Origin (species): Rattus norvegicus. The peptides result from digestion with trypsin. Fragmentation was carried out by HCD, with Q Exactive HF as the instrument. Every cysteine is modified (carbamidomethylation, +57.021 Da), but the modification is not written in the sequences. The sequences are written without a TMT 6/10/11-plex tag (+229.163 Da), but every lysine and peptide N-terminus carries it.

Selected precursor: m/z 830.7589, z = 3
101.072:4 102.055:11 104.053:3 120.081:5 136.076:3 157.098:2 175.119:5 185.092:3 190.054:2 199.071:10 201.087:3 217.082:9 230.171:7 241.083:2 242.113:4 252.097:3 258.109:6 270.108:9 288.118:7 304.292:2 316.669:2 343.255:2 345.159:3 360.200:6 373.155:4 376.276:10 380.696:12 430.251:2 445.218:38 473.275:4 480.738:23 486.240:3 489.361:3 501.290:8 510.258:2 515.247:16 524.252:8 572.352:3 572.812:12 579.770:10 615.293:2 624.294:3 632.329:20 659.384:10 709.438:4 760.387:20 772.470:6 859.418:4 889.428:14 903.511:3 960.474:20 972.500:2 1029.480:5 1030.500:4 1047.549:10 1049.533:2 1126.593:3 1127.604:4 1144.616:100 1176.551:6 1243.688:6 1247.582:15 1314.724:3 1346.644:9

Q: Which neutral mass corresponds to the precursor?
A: 2489.255 Da, where the mass equals 3 times (m/z − 1.00728).

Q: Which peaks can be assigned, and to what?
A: 175.119 (y1), 360.200 (y3), 572.352 (y5), 659.384 (y6), 772.470 (y7), 903.511 (y8), 1144.616 (y11), 572.812 (y11^2), 1243.688 (y12), 1314.724 (y13), 430.251 (b2), 501.290 (b3), 632.329 (b4), 760.387 (b5), 889.428 (b6), 960.474 (b7), 1176.551 (b9), 1247.582 (b10), 1346.644 (b11), 1029.480 (b8-H2O), 157.098 (int PS-CO), 185.092 (int PS), 199.071 (int SE-H2O), 201.087 (int EA), 217.082 (int SE), 242.113 (int PSG), 258.109 (int QE), 270.108 (int EAS-H2O), 288.118 (int EAS), 373.155 (int PSGM), 486.240 (int PSGML), 101.072 (imm. Q), 102.055 (imm. E), 104.053 (imm. M), 230.171 (whole tag)

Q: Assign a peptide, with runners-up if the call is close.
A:
1) AEAMQEASEAVPSGMLSVLGQR | 0.99

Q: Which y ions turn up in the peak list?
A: y1, y3, y5, y6, y7, y8, y11, y12 and y13.

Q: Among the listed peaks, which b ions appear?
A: b2, b3, b4, b5, b6, b7, b9, b10 and b11.